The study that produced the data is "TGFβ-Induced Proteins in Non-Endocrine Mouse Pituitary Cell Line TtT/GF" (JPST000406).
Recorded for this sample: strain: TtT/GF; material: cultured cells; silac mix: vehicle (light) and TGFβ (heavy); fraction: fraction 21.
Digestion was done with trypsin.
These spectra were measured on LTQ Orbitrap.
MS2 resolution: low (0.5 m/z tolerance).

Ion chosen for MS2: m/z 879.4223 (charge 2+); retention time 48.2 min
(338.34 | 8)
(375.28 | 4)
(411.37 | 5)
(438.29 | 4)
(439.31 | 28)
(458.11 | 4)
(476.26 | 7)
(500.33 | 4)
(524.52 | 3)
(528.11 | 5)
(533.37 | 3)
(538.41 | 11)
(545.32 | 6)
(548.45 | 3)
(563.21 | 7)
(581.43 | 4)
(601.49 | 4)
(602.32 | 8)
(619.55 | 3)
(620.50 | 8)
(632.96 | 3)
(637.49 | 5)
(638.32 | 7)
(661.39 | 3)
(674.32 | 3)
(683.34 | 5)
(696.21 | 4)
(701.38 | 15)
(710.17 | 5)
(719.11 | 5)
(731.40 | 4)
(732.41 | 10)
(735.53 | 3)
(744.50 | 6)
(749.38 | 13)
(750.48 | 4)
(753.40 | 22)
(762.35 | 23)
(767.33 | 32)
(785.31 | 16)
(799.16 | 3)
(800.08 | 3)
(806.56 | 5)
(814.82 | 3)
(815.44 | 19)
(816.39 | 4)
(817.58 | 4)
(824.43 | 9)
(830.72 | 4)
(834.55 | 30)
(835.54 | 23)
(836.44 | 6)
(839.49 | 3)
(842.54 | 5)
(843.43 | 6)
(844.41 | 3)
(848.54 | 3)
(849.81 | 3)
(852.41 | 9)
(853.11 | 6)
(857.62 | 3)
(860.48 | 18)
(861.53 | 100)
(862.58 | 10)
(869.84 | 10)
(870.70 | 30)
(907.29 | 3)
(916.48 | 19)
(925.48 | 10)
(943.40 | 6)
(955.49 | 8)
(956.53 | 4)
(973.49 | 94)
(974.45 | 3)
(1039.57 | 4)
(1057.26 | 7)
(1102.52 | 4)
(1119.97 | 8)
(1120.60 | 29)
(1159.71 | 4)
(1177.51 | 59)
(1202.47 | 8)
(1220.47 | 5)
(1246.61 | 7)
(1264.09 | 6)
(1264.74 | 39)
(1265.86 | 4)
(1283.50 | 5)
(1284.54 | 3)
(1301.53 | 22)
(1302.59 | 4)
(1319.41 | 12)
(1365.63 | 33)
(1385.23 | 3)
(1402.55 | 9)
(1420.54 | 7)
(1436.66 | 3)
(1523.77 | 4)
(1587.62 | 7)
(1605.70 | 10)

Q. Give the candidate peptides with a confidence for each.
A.
1. YASATSGFGTNYVTGQK[+6.0201], 0.99

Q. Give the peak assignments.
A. 338.34 (y3) | 439.31 (y4) | 538.41 (y5) | 701.38 (y6) | 815.44 (y7) | 916.48 (y8) | 973.49 (y9) | 1120.60 (y10) | 1177.51 (y11) | 1264.74 (y12) | 1365.63 (y13) | 1436.66 (y14) | 1523.77 (y15) | 762.35 (y15++) | 638.32 (b7) | 785.31 (b8) | 943.40 (b10) | 1220.47 (b12) | 1420.54 (b14) | 1605.70 (b16) | 955.49 (y9-H2O) | 1102.52 (y10-H2O) | 1246.61 (y12-H2O) | 753.40 (y15-H2O++) | 375.28 (b4-H2O) | 476.26 (b5-H2O) | 563.21 (b6-H2O) | 767.33 (b8-H2O) | 824.43 (b9-H2O) | 925.48 (b10-H2O) | 1202.47 (b12-H2O) | 1301.53 (b13-H2O) | 1402.55 (b14-H2O) | 1587.62 (b16-H2O) | 870.70 (precursor-H2O++) | 816.39 (y7 isotope) | 974.45 (y9 isotope) | 1265.86 (y12 isotope)

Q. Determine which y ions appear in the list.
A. y3, y4, y5, y6, y7, y8, y9, y10, y11, y12, y13, y14 and y15.

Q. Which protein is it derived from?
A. 3-keto-steroid reductase/17-beta-hydroxysteroid dehydrogenase 7 (Hsd17b7, O88736), residues 285 to 301.